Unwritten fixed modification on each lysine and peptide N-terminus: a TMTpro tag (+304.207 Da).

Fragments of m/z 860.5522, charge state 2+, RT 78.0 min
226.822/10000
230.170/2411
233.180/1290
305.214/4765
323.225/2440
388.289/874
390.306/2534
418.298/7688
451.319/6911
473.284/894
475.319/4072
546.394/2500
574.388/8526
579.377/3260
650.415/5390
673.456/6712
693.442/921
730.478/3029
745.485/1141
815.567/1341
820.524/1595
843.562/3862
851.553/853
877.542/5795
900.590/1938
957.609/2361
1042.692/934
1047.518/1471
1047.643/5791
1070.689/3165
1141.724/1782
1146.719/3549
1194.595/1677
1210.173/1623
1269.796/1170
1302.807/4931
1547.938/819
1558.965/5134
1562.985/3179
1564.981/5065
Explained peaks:
y1 451.319
y2 579.377
y3 650.415
y5 820.524
y6 877.542
y8 1047.643
y9 1146.719
y11 1302.807
b1 418.298
b2 475.319
b3 574.388
b4 673.456
b5 730.478
b6 843.562
b7 900.590
b8 957.609
b9 1070.689
b10 1141.724
b11 1269.796
y4-H2O 745.485
a1 390.306
a3 546.394
a6 815.567
a9 1042.692
precursor-H2O(2+) 851.553
whole tag 305.214
Proposed peptides:
  IGVVGLGGIAQK, probability 0.99
Molecular formula: C66[13C]14H140N16[15N]4O20 | Calculated monoisotopic mass: 1719.0904 Da | Intensity explained: 72% | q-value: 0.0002

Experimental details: enzyme=trypsin. Data were collected on Orbitrap Fusion Lumos.